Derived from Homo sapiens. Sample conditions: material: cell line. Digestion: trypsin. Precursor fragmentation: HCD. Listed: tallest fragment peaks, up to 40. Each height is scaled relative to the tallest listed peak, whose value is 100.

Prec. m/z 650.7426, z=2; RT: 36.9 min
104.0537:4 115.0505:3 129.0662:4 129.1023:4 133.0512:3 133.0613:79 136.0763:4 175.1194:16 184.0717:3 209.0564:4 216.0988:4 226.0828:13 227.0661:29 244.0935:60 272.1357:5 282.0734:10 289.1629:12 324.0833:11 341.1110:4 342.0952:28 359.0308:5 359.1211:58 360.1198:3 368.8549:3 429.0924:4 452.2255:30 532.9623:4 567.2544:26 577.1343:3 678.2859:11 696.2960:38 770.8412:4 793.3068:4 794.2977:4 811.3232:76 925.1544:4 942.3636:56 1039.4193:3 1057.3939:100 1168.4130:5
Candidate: DQDMDEDYNR
Estimated confidence: near certain, 99%
PTMs: none | Calculated mass: 1299.4674 Da | Matched intensity: 78% | Bond coverage: 8 of 9 | Source protein: YLP motif-containing protein 1 (YLPM1, P49750) | Residues whose order the peaks leave open: D1-Q2
Fragment matches:
mz,ion
175.1194,y1+
289.1629,y2+
452.2255,y3+
567.2544,y4+
696.2960,y5+
811.3232,y6+
942.3636,y7+
1057.3939,y8+
244.0935,b2+
359.1211,b3+
272.1357,y2-NH3+
678.2859,y5-H2O+
793.3068,y6-H2O+
794.2977,y6-NH3+
226.0828,b2-H2O+
227.0661,b2-NH3+
341.1110,b3-H2O+
342.0952,b3-NH3+
216.0988,a2+
104.0537,imm. M
136.0763,imm. Y